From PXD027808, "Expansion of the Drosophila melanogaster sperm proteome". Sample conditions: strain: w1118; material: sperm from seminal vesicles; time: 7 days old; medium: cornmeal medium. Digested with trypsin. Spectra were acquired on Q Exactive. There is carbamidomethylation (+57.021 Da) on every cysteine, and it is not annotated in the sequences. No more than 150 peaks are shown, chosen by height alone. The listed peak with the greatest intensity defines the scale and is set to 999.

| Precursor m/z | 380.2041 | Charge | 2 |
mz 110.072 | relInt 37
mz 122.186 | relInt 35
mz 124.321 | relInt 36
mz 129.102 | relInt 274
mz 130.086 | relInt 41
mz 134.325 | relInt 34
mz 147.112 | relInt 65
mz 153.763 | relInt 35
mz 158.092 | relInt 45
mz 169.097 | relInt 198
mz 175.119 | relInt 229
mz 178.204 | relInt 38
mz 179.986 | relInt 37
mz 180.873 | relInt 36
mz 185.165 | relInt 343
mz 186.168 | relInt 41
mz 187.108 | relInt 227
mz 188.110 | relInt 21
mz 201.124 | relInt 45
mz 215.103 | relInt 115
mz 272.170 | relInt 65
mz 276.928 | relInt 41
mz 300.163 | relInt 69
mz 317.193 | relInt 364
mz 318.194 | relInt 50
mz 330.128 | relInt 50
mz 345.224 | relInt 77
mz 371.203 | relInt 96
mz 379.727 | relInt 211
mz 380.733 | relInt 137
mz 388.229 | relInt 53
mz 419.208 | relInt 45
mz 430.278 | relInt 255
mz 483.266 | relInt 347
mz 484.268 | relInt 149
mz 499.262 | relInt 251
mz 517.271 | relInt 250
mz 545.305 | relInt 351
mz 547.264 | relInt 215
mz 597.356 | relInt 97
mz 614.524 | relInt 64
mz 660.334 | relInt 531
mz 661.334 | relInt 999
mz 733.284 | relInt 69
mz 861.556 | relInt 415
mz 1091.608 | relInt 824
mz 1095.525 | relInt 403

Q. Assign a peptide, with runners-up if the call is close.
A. VDDIAAR
Posterior probability: 99%

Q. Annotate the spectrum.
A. y1+ +R = 175.119 | y3+ +AA = 317.193 | y4+ +I = 430.278 | y5+ +D = 545.305 | y6+ +D = 660.334 | b2+ +VD = 215.103 | b3+ +D = 330.128 | y1-NH3+ = 158.092 | a2+ = 187.108 | a2+ isotope = 188.110 | y3+ isotope = 318.194

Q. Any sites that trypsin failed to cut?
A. None present.

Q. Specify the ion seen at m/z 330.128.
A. The peak at m/z 330.128 is assigned to b3+, which represents the first 3 residues (VDD), charge 1+.